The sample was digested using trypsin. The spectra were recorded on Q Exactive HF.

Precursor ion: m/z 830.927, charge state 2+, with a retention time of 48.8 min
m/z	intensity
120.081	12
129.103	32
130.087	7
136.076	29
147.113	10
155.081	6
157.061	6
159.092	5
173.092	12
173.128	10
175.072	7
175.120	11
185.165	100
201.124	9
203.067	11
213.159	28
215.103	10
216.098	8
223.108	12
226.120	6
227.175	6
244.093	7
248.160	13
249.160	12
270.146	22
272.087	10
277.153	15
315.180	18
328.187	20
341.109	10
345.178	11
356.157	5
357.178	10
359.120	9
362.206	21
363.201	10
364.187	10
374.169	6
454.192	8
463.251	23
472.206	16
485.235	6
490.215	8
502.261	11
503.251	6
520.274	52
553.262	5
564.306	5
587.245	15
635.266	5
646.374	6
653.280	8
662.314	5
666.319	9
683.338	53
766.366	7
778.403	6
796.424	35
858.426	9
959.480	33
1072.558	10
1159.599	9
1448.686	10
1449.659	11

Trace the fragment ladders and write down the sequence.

The precursor, m/z 830.927 with charge state 2+, has neutral mass 1659.839 Da.

The y series goes from the C-terminus, and its starting value is water plus a proton (19.018):
y1 147.113: +128.095 = K
y2 248.160: +101.047 = T
y3 362.206: +114.046 = N
y4 463.251: +101.045 = T
y5 520.274: +57.023 = G
y6 683.338: +163.064 = Y
y7 796.424: +113.086 = L/I
y8 959.480: +163.056 = Y
y9 1072.558: +113.078 = L/I
y10 1159.599: +87.041 = S
y? 1448.686: +289.087 = a gap that could be C + W
What is left from the last y ion to MH+: 212.16 = a gap that could be L/I + V

Stepping through the b ions from the N-terminus, beginning from a proton (1.007):
b2 213.159: +212.152 = a gap that could be L/I + V
b3 328.187: +115.028 = D

Joining the ladders at b 328.187 and y 1159.599: 174.07 = a gap consistent with S + S

The steps fix (212.152 Da)D(174.07 Da)SLYLYGTNTK, where a mass stands for residues that they leave open. Each L may be isoleucine.

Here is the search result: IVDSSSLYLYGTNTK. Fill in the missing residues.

IV weighs 212.152, for the gap of 212.152.
SS weighs 174.064, for the gap of 174.07.
The peptide's calculated mass is 1659.836 Da.

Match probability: 0.99
Peak annotations: 147.113 y1, 248.160 y2, 362.206 y3, 463.251 y4, 520.274 y5, 683.338 y6, 796.424 y7, 959.480 y8, 1072.558 y9, 1159.599 y10, 1448.686 y13, 213.159 b2, 328.187 b3, 129.103 y1-H2O, 130.087 y1-NH3, 345.178 y3-NH3, 502.261 y5-H2O, 503.251 y5-NH3, 666.319 y6-NH3, 778.403 y7-H2O, 185.165 a2, 157.061 internal SS-H2O, 173.128 internal SL-CO, 175.072 internal SS, 201.124 internal SL, 203.067 internal DS, 215.103 internal VD, 216.098 internal TN, 249.160 internal LY-CO, 277.153 internal LY, 364.187 internal SLY, 374.169 internal GTNT, 136.076 imm Y